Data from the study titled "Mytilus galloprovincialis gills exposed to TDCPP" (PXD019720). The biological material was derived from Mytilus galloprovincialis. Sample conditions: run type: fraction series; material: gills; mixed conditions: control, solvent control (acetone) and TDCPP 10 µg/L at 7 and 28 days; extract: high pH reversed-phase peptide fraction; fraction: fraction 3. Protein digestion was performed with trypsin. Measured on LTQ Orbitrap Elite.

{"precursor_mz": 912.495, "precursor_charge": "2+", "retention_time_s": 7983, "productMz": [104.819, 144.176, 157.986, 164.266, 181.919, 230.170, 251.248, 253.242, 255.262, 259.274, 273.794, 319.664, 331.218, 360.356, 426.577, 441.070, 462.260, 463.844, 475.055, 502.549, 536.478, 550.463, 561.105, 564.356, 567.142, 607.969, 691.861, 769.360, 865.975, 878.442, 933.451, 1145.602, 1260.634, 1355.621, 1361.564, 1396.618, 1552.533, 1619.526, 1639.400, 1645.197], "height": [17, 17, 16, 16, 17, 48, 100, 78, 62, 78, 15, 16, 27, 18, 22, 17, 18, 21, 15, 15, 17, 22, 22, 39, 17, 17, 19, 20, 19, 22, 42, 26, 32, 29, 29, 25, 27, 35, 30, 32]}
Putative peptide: (tmt)-TMLNEDLVDSTK(tmt) [0.90]
Formula: C72[13C]8H136N16[15N]2O27S
Source protein: Hydroxysteroid dehydrogenase-like protein 2 (MGAL_10B011465, A0A8B6BVE0)
Protein positions: 316-327
Observed mass: 1822.975 Da
Peaks accounted for: 564.356 is y3 | 331.218 is b1 | 462.260 is b2 | 933.451 is b6 | 1145.602 is b8 | 1260.634 is b9 | 230.170 is intact tag